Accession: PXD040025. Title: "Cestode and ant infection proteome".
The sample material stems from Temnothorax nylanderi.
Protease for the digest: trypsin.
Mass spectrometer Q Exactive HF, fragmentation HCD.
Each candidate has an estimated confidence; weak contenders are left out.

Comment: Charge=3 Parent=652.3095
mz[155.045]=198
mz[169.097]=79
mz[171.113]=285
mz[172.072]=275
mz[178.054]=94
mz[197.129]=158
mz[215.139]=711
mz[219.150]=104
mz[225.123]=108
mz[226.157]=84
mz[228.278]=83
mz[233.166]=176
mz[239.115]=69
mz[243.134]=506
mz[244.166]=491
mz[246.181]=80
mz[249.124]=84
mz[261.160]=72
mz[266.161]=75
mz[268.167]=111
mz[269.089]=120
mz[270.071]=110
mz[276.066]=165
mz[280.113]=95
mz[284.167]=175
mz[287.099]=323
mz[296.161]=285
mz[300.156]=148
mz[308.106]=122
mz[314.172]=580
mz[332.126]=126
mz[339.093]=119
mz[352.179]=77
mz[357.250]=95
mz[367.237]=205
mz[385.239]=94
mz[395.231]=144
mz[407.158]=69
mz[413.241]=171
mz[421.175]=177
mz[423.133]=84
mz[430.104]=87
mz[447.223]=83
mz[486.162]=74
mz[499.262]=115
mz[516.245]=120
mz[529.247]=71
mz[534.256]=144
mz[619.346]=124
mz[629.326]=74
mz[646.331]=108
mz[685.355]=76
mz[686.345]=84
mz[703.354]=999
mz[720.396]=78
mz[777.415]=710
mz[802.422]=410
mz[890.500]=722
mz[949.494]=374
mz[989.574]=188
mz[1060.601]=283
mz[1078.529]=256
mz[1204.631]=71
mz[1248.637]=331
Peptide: GNDC(cam)FIGLEFVGFNTHK
Reliability: 99%
PTMs: carbamidomethylation on C4; Molecular formula: C88H127N23O26S; Precursor error: +1.2 ppm; Explained intensity: 35%; Precursor neutral mass: 1953.907 Da; Stretches of unproven order: G1-N2, C4-I6, G7-L8, N14-T15, H16-K17
Interpreted peaks:
284.167  y2
499.262  y4
646.331  y5
703.354  y6
352.179  y6^2
802.422  y7
949.494  y8
1078.529  y9
1248.637  y11
172.072  b2
287.099  b3
266.161  y2-H2O
155.045  b2-NH3
269.089  b3-H2O
270.071  b3-NH3
430.104  b4-NH3
300.156  internal GLE
413.241  internal IGLE
423.133  internal DC(cam)F
447.223  internal GLEF